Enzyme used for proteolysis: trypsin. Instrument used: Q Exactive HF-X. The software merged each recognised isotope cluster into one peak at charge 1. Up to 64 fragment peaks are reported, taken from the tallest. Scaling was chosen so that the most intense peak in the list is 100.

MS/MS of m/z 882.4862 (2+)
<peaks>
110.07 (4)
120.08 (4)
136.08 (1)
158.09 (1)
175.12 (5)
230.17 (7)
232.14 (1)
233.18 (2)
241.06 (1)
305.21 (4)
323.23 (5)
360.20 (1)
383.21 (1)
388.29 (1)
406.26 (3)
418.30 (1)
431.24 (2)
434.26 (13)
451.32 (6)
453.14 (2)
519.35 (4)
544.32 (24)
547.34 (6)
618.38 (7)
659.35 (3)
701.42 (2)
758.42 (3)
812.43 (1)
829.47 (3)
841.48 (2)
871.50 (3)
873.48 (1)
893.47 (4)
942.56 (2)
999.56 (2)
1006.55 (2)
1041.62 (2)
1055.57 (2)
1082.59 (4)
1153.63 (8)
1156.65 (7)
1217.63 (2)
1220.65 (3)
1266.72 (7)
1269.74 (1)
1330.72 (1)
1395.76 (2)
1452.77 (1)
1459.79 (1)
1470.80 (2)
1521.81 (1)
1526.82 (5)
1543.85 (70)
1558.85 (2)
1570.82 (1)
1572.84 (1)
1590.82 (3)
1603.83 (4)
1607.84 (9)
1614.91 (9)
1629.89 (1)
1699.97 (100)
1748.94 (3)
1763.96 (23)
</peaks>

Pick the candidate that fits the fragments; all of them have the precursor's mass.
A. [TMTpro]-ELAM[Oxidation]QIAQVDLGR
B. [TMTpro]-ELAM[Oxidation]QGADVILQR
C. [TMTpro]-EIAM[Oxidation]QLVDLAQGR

Choice C ([TMTpro]-EIAM[Oxidation]QLVDLAQGR). Ion matches (b and y): 12 for A, 9 for B and 17 for C.

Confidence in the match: 99%
Marked peaks: 158.09 y1-NH3, 175.12 y1, 232.14 y2, 305.21 tag ion, 360.20 y3, 406.26 a1, 431.24 y4, 434.26 b1, 519.35 a2, 544.32 y5, 547.34 b2, 618.38 b3, 659.35 y6, 701.42 b4-CH4SO, 758.42 y7, 829.47 b5-CH4SO, 871.50 y8, 873.48 precursor-H2O^2+, 893.47 b5, 942.56 b6-CH4SO, 999.56 y9, 1006.55 b6, 1041.62 b7-CH4SO, 1082.59 y10-CH4SO, 1153.63 y11-CH4SO, 1156.65 b8-CH4SO, 1217.63 y11, 1220.65 b8, 1266.72 y12-CH4SO, 1269.74 b9-CH4SO, 1330.72 y12, 1572.84 b12-NH3, 1763.96 precursor